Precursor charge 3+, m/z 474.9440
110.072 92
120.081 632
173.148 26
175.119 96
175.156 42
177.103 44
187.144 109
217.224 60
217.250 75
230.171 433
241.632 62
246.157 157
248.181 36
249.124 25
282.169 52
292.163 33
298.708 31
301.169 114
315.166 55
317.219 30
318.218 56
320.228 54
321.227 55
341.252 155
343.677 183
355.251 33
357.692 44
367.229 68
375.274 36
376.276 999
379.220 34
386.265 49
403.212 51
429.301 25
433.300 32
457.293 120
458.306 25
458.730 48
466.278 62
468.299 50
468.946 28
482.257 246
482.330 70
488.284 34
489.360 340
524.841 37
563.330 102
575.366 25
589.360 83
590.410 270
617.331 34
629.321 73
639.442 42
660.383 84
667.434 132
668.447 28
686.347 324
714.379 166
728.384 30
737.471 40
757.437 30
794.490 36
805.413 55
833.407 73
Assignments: y1 +K(+229.16) (376.276), y2 +I (489.360), y3 +T (590.410), y4 +F (737.471), y5 +G (794.490), b1 +(+229.16)-H (367.229), b2 +D (482.257), b2^2 (241.632), b3 +F (629.321), b3^2 (315.166), b4 +G (686.347), b4^2 (343.677), b5 +F (833.407), b6-18^2 (458.730), int. FT (249.124), H immonium (110.072), F immonium (120.081), intact tag (230.171)
Best candidate: (+229.16)-HDFGFTIK(+229.16), confident, 99%
Formula: C62[13C]8H105N13[15N]2O16 | Monoisotopic mass: 1421.8073 Da | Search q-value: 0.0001 | Stretches of unproven order: none
Likely also present: (+229.16)-NLPLPPPPPPR, charge 3, m/z 475.29; its peaks: y1 (175.119), y4 (466.278), y5 (563.330), y6 (660.383), b4 (667.434), y7 (757.437)

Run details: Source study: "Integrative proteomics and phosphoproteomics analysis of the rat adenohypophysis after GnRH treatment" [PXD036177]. organism=Rattus norvegicus. Conditions of this sample: material: adenohypophysis; multiplexed conditions: negative control and GnRH (gonadorelin) treated. Protein cleavage by trypsin. Tandem mass spectra were obtained on Q Exactive HF by means of HCD fragmentation.